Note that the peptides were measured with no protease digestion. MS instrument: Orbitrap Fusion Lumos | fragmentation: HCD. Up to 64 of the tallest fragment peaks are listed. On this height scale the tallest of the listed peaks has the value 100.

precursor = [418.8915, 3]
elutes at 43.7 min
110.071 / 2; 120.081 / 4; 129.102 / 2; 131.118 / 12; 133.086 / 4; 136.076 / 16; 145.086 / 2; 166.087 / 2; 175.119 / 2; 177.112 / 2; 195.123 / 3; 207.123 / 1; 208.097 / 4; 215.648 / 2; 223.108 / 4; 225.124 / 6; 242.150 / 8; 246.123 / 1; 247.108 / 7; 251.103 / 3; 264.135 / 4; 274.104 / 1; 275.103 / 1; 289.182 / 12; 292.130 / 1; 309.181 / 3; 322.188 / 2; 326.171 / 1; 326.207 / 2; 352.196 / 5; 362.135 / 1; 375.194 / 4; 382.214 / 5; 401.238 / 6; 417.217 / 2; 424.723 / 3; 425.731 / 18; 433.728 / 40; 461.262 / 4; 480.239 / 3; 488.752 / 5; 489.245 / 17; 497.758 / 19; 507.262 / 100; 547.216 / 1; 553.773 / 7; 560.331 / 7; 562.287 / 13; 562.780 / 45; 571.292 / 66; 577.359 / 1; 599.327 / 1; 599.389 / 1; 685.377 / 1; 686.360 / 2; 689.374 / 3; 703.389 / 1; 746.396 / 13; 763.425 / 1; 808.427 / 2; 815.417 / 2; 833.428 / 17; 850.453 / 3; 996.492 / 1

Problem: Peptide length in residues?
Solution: A total of 10 residues.

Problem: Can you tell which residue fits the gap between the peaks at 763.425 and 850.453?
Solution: Spacing 87.028 -> serine (S), residue mass 87.032.

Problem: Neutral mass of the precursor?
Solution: 1253.653 Da, where the mass equals 3 times (m/z − 1.00728).

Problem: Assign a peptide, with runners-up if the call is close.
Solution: IQYSGEVRRF
ID confidence: confident, 99%

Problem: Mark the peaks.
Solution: Imm-F at 120.081 | Imm-Y at 136.076 | y1 at 166.087 | YS-28 internal at 223.108 | b2-17 at 225.124 | b2 at 242.150 | YS internal at 251.103 | QY-28 internal at 264.135 | SGE internal at 274.104 | y4^2+ at 289.182 | QY internal at 292.130 | y2 at 322.188 | y6^2+ at 382.214 | y7-17^2+ at 417.217 | y7^2+ at 425.731 | y3-17 at 461.262 | y8^2+ at 507.262 | y4-17 at 560.331 | y9-18^2+ at 562.287 | y9-17^2+ at 562.780 | y9^2+ at 571.292 | y4 at 577.359 | y5-17 at 689.374 | y6-17 at 746.396 | y6 at 763.425 | y7-17 at 833.428 | y7 at 850.453 | y8-17 at 996.492

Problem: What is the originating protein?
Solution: Catalase (CAT, P04040), residues 423 to 432.

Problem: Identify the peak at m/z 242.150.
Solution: The peak at m/z 242.150 is assigned to b2, which represents the first 2 residues (IQ), charge 1+.

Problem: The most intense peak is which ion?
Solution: The peak at m/z 507.262 is y8^2+: the last 8 residues (YSGEVRRF), charge 2+.

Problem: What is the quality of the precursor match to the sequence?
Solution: Referenced to the computed m/z of 418.8912, the error is +0.8 ppm.